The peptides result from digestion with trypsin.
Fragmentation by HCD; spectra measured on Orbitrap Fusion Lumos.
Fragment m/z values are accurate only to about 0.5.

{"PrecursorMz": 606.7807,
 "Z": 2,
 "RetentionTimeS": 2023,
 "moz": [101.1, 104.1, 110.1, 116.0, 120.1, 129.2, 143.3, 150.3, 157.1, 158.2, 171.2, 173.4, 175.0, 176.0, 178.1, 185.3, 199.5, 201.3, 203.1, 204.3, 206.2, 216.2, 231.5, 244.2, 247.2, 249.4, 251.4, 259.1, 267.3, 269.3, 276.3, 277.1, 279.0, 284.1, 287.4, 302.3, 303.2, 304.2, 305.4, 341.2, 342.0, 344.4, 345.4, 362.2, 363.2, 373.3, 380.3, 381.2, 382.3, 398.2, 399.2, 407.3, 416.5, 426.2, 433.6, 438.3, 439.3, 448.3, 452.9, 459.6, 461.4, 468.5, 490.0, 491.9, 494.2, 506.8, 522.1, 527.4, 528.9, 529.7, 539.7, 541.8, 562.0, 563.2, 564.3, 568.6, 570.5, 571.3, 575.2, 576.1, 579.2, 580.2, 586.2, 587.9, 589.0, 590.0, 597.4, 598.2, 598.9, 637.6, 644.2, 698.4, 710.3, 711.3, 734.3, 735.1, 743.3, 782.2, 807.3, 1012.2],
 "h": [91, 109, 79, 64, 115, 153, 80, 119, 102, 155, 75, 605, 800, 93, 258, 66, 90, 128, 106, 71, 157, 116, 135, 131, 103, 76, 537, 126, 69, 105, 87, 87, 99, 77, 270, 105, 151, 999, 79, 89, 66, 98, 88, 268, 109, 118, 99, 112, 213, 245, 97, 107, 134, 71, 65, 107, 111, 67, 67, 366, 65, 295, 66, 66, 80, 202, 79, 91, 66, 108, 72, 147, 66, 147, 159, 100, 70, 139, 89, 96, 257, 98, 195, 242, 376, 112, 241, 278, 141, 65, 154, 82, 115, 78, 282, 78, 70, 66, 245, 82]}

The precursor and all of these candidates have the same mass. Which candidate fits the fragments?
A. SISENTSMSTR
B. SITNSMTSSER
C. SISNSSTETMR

Final answer: B, SITNSMTSSER. Matched b and y fragment ions: 10 for A, 12 for B and 9 for C.

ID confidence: confident, 99%
Labelled peaks:
- 104.1: M immonium
- 157.1: y(1)-H2O
- 175.0: y(1)
- 201.3: b(2)
- 284.1: b(3)-H2O
- 302.3: b(3)
- 304.2: y(2)
- 398.2: b(4)-H2O
- 506.8: y(9)++
- 579.2: y(5)
- 580.2: y(5) isotope
- 710.3: y(6)